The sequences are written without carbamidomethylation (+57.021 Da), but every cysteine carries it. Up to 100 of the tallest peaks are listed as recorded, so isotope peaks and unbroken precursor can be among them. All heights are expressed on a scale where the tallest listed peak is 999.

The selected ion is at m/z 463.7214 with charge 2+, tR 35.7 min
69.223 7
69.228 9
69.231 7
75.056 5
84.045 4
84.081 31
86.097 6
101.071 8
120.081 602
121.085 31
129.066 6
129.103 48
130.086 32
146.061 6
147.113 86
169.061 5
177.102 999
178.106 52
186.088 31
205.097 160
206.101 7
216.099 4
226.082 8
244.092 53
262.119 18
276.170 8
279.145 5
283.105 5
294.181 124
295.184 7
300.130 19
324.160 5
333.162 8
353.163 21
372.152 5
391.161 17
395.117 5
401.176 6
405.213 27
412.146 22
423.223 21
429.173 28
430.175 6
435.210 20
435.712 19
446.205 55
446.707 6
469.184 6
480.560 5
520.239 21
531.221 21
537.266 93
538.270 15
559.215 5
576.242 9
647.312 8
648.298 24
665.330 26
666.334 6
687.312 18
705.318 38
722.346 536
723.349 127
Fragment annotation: y1+ 147.113; y2+ 294.181; y3+ 423.223; y4+ 537.266; y5+ 665.330; y6+ 722.346; y7++ 435.210; b2+ 205.097; b3+ 262.119; y1-H2O+ 129.103; y1-NH3+ 130.086; y2-H2O+ 276.170; y3-H2O+ 405.213; y4-NH3+ 520.239; y5-H2O+ 647.312; y5-NH3+ 648.298; y5-H2O++ 324.160; y6-NH3+ 705.318; y6-NH3++ 353.163; a2+ 177.102; internal GQ 186.088; internal NE-CO 216.099; internal NE-H2O 226.082; internal NE 244.092; internal GQN 300.130; internal QNE 372.152; internal NEF 391.161; internal GQNE 429.173; immonium E-H2O 84.045; immonium K-NH3 84.081; immonium Q 101.071; immonium F 120.081; immonium F isotope 121.085; a2+ isotope 178.106; b2+ isotope 206.101; y2+ isotope 295.184; internal GQNE isotope 430.175; y7++ isotope 435.712; y4+ isotope 538.270; y5+ isotope 666.334; y6+ isotope 723.349
Candidates, best first:
1) GFGQNEFK, very strong
Formula: C42H59N11O13
Protein match: Serine hydroxymethyltransferase (glyA, A0A3G8M4P7)
Position in protein: 375-382
Order taken from the database: none

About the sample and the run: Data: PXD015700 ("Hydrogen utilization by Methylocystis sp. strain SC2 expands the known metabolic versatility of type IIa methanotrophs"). The sample originates from Methylocystis hydrogenophila. Experimental condition: strain: SC2; material: cells. Digestion protease: trypsin. Source instrument: Q Exactive.